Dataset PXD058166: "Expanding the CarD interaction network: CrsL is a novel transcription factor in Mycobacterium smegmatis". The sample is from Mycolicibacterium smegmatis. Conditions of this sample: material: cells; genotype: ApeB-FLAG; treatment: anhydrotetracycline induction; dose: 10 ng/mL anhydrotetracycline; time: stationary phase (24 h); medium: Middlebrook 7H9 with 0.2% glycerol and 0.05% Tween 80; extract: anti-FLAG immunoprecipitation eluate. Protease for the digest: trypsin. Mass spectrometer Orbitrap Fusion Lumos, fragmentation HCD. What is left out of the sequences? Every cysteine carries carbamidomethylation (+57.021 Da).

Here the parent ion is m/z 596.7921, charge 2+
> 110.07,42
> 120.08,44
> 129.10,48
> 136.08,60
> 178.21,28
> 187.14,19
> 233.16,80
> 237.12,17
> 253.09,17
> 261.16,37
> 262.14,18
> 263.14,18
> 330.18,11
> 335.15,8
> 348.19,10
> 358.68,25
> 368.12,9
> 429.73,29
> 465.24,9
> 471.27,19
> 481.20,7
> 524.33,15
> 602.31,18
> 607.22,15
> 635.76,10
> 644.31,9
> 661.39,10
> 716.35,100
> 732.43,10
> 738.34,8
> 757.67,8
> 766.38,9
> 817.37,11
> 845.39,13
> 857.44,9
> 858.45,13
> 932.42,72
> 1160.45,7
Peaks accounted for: 120.08 (immonium F), 233.16 (a2), 261.16 (b2), 330.18 (b3-H2O), 335.15 (y2), 348.19 (b3), 358.68 (y6++), 716.35 (y6), 845.39 (y7), 932.42 (y8)
Best match: FLSEPNAVCR, probability 90%
Calculated monoisotopic mass: 1191.5706 Da | Mass error: -0.8 ppm | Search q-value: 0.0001 | Protein: Uncharacterized protein (MSMEG_2820, A0QW60) | Residues: 270-279 | Neutral mass: 1191.570 Da | Order not fixed by the main ion series: F1-L2, P5-V8, C9-R10